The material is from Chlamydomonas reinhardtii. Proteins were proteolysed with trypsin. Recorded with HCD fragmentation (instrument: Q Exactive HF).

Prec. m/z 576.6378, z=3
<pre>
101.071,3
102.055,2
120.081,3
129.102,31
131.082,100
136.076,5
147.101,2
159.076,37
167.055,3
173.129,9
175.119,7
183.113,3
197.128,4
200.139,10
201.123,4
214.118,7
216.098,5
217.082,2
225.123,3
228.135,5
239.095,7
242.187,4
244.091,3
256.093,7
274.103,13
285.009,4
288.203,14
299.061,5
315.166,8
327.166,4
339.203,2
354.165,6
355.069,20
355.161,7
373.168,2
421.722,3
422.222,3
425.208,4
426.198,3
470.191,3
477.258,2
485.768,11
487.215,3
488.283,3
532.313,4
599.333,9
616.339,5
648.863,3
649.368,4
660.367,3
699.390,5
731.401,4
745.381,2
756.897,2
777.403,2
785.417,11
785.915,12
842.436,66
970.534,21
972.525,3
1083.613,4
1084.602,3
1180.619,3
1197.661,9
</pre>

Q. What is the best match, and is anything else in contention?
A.
1) SAGDTVNIKPEQAELR (0.99)

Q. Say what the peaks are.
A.
  175.12 y1
  288.20 y2
  488.28 y4
  616.34 y5
  745.38 y6
  842.44 y7
  421.72 y7^2
  970.53 y8
  485.77 y8^2
  1083.61 y9
  1197.66 y10
  599.33 y10^2
  648.86 y11^2
  699.39 y12^2
  756.90 y13^2
  785.42 y14^2
  159.08 b2
  216.10 b3
  777.40 b15^2
  477.26 y8-NH3^2
  1180.62 y10-NH3
  131.08 a2
  173.13 int TV-CO
  183.11 int TV-H2O
  200.14 int NI-CO
  201.12 int TV
  214.12 int VN
  217.08 int DT
  228.14 int NI
  242.19 int IK
  244.09 int AGD
  256.09 int GDT-H2O
  274.10 int GDT
  315.17 int TVN
  355.16 int PEQ
  426.20 int PEQA
  101.07 imm Q
  102.06 imm E
  422.22 y7^2 isotope
  649.37 y11^2 isotope
  785.92 y14^2 isotope

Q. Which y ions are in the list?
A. y1, y2, y4, y5, y6, y7, y8, y9, y10, y11, y12, y13 and y14.

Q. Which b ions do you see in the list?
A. b2, b3 and b15.

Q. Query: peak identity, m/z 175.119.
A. Ion: y1. m/z: 175.119. Corresponds to the last residue (R), charge 1+.

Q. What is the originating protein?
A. Uncharacterized protein (CHLRE_09g392867v5, A0A2K3DCH9), residues 3728 to 3743 (not unique: other genes encoding it, 1).